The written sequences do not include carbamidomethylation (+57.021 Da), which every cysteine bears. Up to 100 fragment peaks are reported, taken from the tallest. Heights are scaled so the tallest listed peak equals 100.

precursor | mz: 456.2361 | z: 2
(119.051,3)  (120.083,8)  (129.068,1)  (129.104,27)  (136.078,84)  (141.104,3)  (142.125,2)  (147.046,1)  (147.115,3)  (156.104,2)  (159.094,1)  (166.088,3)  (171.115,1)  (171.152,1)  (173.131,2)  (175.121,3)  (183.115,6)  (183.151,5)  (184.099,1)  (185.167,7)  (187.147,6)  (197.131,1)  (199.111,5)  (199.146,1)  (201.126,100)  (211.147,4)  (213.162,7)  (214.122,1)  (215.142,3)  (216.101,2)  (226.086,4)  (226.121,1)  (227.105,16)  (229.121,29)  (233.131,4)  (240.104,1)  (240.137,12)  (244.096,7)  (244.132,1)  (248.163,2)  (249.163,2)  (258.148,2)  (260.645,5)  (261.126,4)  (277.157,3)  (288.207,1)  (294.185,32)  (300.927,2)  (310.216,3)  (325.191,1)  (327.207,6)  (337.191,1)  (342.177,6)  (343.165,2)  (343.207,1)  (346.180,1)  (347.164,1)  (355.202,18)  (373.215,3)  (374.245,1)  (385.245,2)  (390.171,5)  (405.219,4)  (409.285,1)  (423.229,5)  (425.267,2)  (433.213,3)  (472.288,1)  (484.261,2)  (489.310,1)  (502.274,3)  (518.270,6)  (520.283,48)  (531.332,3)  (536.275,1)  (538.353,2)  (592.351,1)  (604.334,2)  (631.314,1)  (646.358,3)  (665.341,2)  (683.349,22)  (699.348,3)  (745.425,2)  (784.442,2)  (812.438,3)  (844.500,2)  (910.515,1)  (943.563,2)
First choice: DLYPEKF (0.95)
Modified residues: none
Molecular formula: C44H62N8O13
Calculated mass: 910.4436 Da
Backbone bonds with an ion: 5 of 6
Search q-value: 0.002
Protein match: YopX protein domain-containing protein (RAK27_17645, A0AAW9KEC1)
Position in protein: 151-157
Protein's organism: Carnobacterium maltaromaticum
Neutral mass: 910.458 Da
Order not shown by the fragments: D1-L2
Interpreted peaks: imm F 120.08, imm Y 136.08, y1 166.09, int(PE-CO) 199.11, a2 201.13, int(PE) 227.11, b2 229.12, int(YP-CO) 233.13, int(EK-H2O) 240.14, int(EK) 258.15, y4^2+ 260.65, int(YP) 261.13, y2-NH3 277.16, y2 294.19, int(PEK-H2O) 337.19, y5^2+ 342.18, int(PEK) 355.20, int(YPE) 390.17, y3-H2O 405.22, y3 423.23, y4-H2O 502.27, int(YPEK) 518.27, y4 520.28, y5-H2O 665.34, y5 683.35

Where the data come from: Sample details: material: bacterial cells; medium: meat simulation medium; time: exponential growth phase. Digested with trypsin. Acquisition: HCD on Q Exactive HF-X.